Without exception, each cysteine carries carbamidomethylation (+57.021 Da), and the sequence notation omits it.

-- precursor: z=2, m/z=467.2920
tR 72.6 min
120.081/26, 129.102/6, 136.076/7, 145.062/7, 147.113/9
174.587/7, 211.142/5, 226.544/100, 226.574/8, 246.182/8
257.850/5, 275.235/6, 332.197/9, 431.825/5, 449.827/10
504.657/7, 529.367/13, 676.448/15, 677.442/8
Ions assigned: [(147.11, "y_1"), (246.18, "y_2"), (529.37, "y_5"), (676.45, "y_6"), (145.06, "b_2"), (129.10, "y_1-H2O"), (332.20, "int. LFA"), (120.08, "Imm-F")]
Rank 1: SGLFALVVK, 0.99
PTMs: none
Error: -0.1 ppm
Backbone bonds with an ion: 5 of 8
Precursor neutral mass: 932.569 Da
Order not fixed by the main ion series: S1-G2, A5-V7

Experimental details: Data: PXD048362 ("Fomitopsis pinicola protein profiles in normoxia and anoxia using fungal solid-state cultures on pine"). Organism of origin: Fomitopsis pinicola. Proteins were digested with trypsin. Note that the instrument was Orbitrap Exploris 480.